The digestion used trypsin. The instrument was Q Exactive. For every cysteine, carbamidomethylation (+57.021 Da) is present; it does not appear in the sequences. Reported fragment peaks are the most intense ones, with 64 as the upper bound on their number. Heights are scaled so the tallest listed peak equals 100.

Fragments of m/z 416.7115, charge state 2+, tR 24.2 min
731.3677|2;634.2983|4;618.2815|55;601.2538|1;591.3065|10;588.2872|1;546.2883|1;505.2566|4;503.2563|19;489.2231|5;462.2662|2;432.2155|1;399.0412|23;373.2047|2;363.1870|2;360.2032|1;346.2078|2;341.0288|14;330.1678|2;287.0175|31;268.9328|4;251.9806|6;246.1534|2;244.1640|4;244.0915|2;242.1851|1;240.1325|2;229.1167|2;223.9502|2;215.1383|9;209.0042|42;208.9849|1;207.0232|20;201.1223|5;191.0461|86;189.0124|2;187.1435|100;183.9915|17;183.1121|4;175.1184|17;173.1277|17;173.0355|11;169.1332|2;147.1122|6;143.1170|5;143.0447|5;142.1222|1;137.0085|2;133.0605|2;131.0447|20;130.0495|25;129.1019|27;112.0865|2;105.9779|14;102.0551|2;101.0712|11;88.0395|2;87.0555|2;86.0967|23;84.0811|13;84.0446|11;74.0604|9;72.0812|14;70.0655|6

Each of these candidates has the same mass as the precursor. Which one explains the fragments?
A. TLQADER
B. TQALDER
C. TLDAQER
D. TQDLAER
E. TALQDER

Answer C: TLDAQER. b and y ions matched in the spectrum: 4 for A, 2 for B, 7 for C, 2 for D and 2 for E.

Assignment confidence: 99%
Peaks accounted for:
| m/z | ion |
|---|---|
| 74.0604 | a1 |
| 84.0446 | E-H2O immonium |
| 86.0967 | L/I immonium |
| 88.0395 | D immonium |
| 101.0712 | Q immonium |
| 102.0551 | E immonium |
| 112.0865 | R-NH3 immonium |
| 175.1184 | y1 |
| 187.1435 | a2 |
| 215.1383 | b2 |
| 330.1678 | b3 |
| 432.2155 | y3 |
| 503.2563 | y4 |
| 601.2538 | y5-NH3 |
| 618.2815 | y5 |
| 731.3677 | y6 |